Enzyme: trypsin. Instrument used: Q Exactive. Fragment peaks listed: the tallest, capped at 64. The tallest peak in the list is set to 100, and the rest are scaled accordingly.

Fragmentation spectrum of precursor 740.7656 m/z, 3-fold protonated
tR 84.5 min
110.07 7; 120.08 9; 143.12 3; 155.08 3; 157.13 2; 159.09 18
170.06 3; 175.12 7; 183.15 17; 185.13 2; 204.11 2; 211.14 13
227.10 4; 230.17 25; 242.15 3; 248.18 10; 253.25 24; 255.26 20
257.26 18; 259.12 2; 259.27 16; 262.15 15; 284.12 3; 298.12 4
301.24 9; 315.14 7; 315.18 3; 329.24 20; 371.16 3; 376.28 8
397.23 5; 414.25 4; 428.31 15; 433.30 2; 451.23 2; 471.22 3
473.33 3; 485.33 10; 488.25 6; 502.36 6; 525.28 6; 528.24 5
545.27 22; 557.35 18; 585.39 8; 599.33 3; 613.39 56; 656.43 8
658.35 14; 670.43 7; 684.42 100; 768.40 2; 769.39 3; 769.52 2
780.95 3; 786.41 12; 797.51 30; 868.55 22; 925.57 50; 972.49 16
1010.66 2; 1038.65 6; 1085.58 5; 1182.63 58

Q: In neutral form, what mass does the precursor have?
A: First m/z − 1.00728, then × 3: 2219.275 Da.

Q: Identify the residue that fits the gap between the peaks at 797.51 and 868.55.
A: The residue matching the gap of 71.04 is alanine (A), residue mass 71.04.

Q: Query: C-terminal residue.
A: R, arginine.

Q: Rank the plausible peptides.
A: (tmt)-VVGQALAGIPLWQLGPESR (confidence 99%)

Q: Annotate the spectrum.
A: 155.08 GP internal, 157.13 AL-28 internal, 159.09 Imm-W, 175.12 y1, 183.15 IP-28 internal, 185.13 AL internal, 211.14 IP internal, 227.10 PE internal, 230.17 tag ion, 242.15 QL internal, 262.15 y2, 284.12 GPE internal, 301.24 a1, 315.14 WQ internal, 329.24 b1, 371.16 GPES internal, 397.23 PLW internal, 428.31 b2, 471.22 y4-17, 485.33 b3, 488.25 y4, 525.28 PLWQ internal, 528.24 y5-17, 545.27 y5, 585.39 a4, 613.39 b4, 656.43 a5, 658.35 y6, 684.42 b5, 768.40 y7-18, 769.39 y7-17, 769.52 a6, 786.41 y7, 797.51 b6, 868.55 b7, 925.57 b8, 972.49 y8, 1010.66 a9, 1038.65 b9, 1085.58 y9, 1182.63 y10